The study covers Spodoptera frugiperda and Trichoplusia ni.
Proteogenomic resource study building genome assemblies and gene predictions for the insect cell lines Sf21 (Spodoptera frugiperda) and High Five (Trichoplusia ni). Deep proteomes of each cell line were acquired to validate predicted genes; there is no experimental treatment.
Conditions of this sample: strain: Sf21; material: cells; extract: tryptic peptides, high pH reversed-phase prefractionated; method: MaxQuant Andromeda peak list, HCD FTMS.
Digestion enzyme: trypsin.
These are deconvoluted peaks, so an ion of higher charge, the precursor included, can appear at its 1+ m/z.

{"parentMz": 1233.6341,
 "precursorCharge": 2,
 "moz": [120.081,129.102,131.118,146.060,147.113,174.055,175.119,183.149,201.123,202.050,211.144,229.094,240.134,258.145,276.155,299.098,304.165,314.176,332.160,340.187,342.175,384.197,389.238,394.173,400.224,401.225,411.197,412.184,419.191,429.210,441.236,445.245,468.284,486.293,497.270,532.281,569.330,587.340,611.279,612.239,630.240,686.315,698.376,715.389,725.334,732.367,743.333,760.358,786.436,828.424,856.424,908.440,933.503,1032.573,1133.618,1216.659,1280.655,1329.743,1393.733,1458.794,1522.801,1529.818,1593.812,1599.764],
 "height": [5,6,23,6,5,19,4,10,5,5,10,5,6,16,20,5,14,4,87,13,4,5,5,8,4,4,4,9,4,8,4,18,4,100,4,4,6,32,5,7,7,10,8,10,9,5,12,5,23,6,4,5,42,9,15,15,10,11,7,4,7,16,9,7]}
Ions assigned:
  147.113 y1 +K
  276.155 y2 +E
  389.238 y3 +I
  486.293 y4 +P
  587.340 y5 +T
  786.436 y7 +AQ
  933.503 y8 +F
  1032.573 y9 +V
  1133.618 y10 +T
  1280.655 y11 +M(ox)
  1393.733 y12 +I
  1593.812 y14 +AE
  332.160 b2 +IW(diox)
  445.245 b3 +I
  532.281 b4 +S
  760.358 b7 +NGG
  129.102 y1-H2O
  258.145 y2-H2O
  468.284 y4-H2O
  569.330 y5-H2O
  698.376 y6-NH3
  1216.659 y11-CH4SO
  1329.743 y12-CH4SO
  1529.818 y14-CH4SO
  686.315 b6-NH3
  743.333 b7-NH3
  856.424 b8-NH3
  304.165 a2
  732.367 a7
  183.149 internal PI-CO
  201.123 internal IS
  211.144 internal PI
  229.094 internal NGG
  340.187 internal PIE
  342.175 internal NGGI
  419.191 internal W(diox)IS
  441.236 internal TPIE
  120.081 F immonium
Possible identities: {"IW(diox)ISNGGIAEIM(ox)TVFAQTPIEK": "85%"}
Modified residues: dioxidation on W2 and oxidation on M12
Formula: C111H176N26O35S
Calculated mass: 2465.2512 Da
Error: +1.0 ppm
Backbone bonds with an ion: 16 of 21
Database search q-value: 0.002
Precursor neutral mass: 2465.254 Da
Order taken from the database: I1-W2, N5-G7, A9-E10, A16-Q17